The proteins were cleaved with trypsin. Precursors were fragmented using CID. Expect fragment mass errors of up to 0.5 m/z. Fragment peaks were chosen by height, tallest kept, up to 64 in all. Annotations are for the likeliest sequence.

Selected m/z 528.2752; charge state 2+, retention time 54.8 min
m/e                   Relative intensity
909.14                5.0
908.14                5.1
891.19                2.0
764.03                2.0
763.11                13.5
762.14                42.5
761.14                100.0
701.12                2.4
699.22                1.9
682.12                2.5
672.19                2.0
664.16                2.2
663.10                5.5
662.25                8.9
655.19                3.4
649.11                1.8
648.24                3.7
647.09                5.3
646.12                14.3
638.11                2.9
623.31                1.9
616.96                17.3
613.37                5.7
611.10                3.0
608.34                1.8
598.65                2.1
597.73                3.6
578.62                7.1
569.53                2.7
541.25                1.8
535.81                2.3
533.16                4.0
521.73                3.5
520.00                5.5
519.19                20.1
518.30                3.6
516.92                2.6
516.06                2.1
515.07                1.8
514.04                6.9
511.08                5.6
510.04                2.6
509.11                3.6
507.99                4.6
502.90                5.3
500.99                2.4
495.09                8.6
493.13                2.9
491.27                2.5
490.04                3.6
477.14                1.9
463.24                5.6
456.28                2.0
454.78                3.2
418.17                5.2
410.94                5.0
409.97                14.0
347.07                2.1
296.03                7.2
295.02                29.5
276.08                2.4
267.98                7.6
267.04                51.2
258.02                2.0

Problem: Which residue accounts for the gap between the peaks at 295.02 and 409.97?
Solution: The two peaks differ by 114.95; this matches aspartate (D), residue mass 115.03.

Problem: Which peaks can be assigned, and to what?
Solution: 347.07: y3 +TVK, 418.17: y4 +A, 533.16: y5 +D, 646.12: y6 +L, 761.14: y7 +D, 295.02: b2 +FF, 409.97: b3 +D, 638.11: b5 +LD, 516.06: y5-NH3, 495.09: a4, 267.04: a2 or y5(2+), 519.19: precursor-H2O(2+), 410.94: b3 iso1, 647.09: y6 iso1, 762.14: y7 iso1

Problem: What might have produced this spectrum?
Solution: FFDLDATVK
Confidence: 99%

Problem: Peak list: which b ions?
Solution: b2, b3 and b5.